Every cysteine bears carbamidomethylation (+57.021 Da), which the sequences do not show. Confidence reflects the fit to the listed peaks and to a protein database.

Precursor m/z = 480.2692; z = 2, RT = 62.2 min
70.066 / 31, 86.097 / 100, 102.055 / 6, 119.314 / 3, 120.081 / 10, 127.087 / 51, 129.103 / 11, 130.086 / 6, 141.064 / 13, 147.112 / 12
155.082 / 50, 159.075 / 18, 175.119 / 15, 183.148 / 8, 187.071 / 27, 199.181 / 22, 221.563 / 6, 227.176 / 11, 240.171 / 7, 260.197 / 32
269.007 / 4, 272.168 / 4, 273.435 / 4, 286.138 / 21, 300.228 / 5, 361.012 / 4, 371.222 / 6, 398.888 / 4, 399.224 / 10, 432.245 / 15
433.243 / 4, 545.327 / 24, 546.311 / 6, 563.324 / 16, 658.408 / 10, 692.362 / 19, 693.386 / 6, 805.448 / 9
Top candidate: GPIEFQIR [98%]
Calculated mass: 958.5236 Da
Precursor error: +0.2 ppm
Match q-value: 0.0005
Protein match: GTP diphosphokinase (relA, A0A0H2ZP47)
Protein positions: 320-327
Species: Streptococcus pneumoniae
Observed mass: 958.524 Da
Residues whose order the peaks leave open: G1-P2, F5-I7
Ion assignments: 70.066 is immonium P; 86.097 is immonium L/I; 102.055 is immonium E; 120.081 is immonium F; 127.087 is a2; 155.082 is b2; 175.119 is y1; 240.171 is a3; 399.224 is y3-NH3; 546.311 is y4-NH3; 563.324 is y4; 692.362 is y5; 805.448 is y6

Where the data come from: Organisms in this study: Streptococcus pneumoniae TIGR4 and Streptococcus pneumoniae D39. Sample conditions: strain: TIGR4; genotype: wild type; material: cell lysate; extract: size-exclusion fractions 4-5, >10 kDa, SDS-PAGE band. The protease used was trypsin. Acquired on Q Exactive HF.